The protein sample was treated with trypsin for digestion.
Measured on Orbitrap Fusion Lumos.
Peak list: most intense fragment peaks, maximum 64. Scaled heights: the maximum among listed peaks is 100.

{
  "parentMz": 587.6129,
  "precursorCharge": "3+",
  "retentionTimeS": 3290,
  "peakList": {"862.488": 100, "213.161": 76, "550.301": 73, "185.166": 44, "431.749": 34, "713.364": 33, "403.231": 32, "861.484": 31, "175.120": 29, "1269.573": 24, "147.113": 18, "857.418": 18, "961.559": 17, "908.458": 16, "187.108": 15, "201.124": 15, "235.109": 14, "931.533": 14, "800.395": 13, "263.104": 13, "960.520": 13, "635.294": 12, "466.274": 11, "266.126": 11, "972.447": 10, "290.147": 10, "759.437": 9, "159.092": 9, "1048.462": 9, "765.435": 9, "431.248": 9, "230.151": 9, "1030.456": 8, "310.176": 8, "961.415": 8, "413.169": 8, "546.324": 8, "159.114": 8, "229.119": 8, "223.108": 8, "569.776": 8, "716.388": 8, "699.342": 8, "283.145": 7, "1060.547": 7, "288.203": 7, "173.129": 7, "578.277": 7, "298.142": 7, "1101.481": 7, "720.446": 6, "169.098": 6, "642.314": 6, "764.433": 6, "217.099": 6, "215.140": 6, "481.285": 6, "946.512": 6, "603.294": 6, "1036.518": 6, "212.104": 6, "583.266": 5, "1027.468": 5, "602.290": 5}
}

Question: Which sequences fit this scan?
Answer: FDTKPAEDGSYFIDR (99%)

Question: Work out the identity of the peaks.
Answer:
m/z 550.301: y4
m/z 713.364: y5
m/z 403.231: y3
m/z 175.120: y1
m/z 1269.573: y11
m/z 857.418: y7
m/z 235.109: a2
m/z 800.395: y6
m/z 263.104: b2
m/z 635.294: y11²⁺
m/z 972.447: y8
m/z 290.147: y2
m/z 1048.462: b10
m/z 1030.456: b10-H2O
m/z 413.169: internal-PAED
m/z 699.342: y12²⁺
m/z 298.142: internal-PAE
m/z 1101.481: y9

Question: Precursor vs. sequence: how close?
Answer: The error is +6.5 ppm, given a calculated m/z of 587.6091.

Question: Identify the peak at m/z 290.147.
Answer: For m/z 290.147, the assignment is y2: the last 2 residues (DR), charge 1+.

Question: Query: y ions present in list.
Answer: y1, y2, y3, y4, y5, y6, y7, y8, y9, y11 and y12.